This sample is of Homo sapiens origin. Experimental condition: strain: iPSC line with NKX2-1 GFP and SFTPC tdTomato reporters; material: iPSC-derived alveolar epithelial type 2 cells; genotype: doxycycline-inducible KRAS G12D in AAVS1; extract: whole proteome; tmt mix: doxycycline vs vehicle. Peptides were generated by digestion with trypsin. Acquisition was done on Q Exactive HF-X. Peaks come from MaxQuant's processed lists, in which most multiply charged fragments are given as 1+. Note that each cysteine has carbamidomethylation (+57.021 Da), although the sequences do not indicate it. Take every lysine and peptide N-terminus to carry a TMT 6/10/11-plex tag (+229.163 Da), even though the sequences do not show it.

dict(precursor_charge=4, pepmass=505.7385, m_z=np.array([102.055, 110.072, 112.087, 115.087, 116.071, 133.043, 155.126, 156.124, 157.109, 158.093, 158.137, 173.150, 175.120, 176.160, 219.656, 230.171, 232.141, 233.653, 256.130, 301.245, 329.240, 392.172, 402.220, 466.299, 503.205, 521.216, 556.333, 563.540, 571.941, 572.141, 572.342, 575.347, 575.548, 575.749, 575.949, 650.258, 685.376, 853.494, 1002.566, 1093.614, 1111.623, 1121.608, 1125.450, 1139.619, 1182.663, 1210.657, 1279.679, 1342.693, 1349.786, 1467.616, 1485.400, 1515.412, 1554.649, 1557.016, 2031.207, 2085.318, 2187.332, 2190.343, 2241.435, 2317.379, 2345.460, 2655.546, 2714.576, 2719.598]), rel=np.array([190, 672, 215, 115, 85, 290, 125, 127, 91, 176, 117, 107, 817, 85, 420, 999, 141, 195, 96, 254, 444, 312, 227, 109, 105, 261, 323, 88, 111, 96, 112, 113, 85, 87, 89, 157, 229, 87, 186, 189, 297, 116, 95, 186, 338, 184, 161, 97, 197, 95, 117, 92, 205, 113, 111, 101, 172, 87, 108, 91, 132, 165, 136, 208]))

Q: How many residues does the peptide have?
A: Length: 15 residues.

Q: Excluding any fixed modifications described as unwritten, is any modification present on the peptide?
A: Modifications to report: none.

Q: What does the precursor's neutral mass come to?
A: The m/z less the proton mass (1.00728), all multiplied by 4, is 2018.925 Da.

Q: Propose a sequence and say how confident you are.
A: VHSGERPFACEECGR, 0.99

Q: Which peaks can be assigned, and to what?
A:
- intact tag, 230.17
- y1, 175.12
- imm(H), 110.07
- b1, 329.24
- a9, 1182.66
- y3, 392.17
- a8, 1111.62
- imm(C(cam)), 133.04
- y4, 521.22
- a1, 301.25
- imm(R-NH3), 112.09
- y13, 1554.65
- b2^2+, 233.65
- imm(E), 102.06
- b8, 1139.62
- b9, 1210.66
- y1-NH3, 158.09
- y5, 650.26
- y2, 232.14
- b8-H2O, 1121.61
- b2, 466.30
- y4-H2O, 503.21
- y12, 1467.62
- y9, 1125.45
- y1-H2O, 157.11

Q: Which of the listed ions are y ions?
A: y1, y2, y3, y4, y5, y9, y12 and y13.

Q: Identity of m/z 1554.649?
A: The peak at m/z 1554.649 is the ion y13, which here means the last 13 residues (SGERPFACEECGR), charge 1+.